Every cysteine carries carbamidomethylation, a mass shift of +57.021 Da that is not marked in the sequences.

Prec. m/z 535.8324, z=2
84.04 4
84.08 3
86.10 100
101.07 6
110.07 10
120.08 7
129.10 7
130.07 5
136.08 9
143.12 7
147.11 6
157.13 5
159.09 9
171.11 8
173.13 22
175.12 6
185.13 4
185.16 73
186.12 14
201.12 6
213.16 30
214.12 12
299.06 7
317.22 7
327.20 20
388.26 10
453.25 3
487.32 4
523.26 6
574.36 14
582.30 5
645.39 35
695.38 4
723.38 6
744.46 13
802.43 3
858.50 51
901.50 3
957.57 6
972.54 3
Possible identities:
1. IVNVASVAGLK - almost certain
PTMs: none | Elemental formula: C48H87N13O14 | Precursor mass error: +0.7 ppm | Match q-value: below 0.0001 | Protein: SDR family oxidoreductase (H16_A1325, Q0KC06) | Observed mass: 1069.650 Da | Stretches of unproven order: G9-L10
Assigned peaks: L/I immonium = 86.10; a2 = 185.16; y9 = 858.50; y7 = 645.39; b2 = 213.16; b3 = 327.20; int. VN-CO = 186.12; y6 = 574.36; y8 = 744.46; int. VN = 214.12; y4 = 388.26; int. VA = 171.11; int. VA-CO = 143.12; y3 = 317.22; y1-H2O = 129.10; y1 = 147.11; y10 = 957.57; y5 = 487.32; K-NH3 immonium = 84.08

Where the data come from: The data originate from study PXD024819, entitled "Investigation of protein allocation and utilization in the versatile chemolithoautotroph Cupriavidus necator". Sample species: Cupriavidus necator H16. Experimental condition: strain: H16 (DSM 428); genome: GCA_000009285.2; material: whole cells; setting: chemostat steady state; medium: minimal medium, ammonium limitation (fructose carbon source); dilution rate: 0.25 per hour. Protease: trypsin. Mass spectrometer Q Exactive HF, fragmentation HCD.